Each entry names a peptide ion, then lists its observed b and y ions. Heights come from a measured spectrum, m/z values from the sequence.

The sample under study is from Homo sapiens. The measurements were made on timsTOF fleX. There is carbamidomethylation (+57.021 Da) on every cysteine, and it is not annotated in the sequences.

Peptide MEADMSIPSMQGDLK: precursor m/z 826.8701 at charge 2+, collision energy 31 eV
[261.090, 431] (b(2))
[332.127, 320] (b(3))
[432.245, 512] (y(4))
[447.154, 783] (b(4))
[560.304, 456] (y(5))
[578.195, 376] (b(5))
[665.227, 807] (b(6))
[691.344, 360] (y(6))
[778.311, 735] (b(7))
[778.376, 200] (y(7))
[875.364, 328] (b(8))
[875.429, 999] (y(8))
[988.513, 519] (y(9))
[1075.545, 527] (y(10))
[1093.436, 392] (b(10))
[1206.586, 368] (y(11))
[1321.613, 264] (y(12))
[1392.650, 464] (y(13))

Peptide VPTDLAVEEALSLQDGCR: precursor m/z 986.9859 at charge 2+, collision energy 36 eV
[413.203, 83] (b(4))
[507.198, 444] (y(4))
[635.257, 518] (y(5))
[696.393, 638] (b(7))
[748.341, 629] (y(6))
[825.435, 759] (b(8))
[835.373, 102] (y(7))
[948.457, 351] (y(8))
[1025.515, 999] (b(10))
[1138.599, 888] (b(11))
[1466.774, 83] (b(14))

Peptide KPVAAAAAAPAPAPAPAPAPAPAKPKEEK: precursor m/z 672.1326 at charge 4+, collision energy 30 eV
[376.227, 630] (b(9)^2)
[508.798, 999] (b(12)^2)
[544.317, 702] (b(13)^2)
[609.372, 345] (b(7))
[630.346, 206] (y(5))
[631.859, 787] (y(12)^2)
[680.409, 309] (b(8))
[715.904, 981] (y(14)^2)
[751.422, 424] (y(15)^2)
[751.446, 400] (b(9))
[758.441, 315] (y(6))
[799.949, 430] (y(16)^2)
[883.994, 484] (y(18)^2)
[919.512, 194] (y(19)^2)
[919.536, 309] (b(11))
[926.531, 266] (y(8))
[1087.626, 206] (b(13))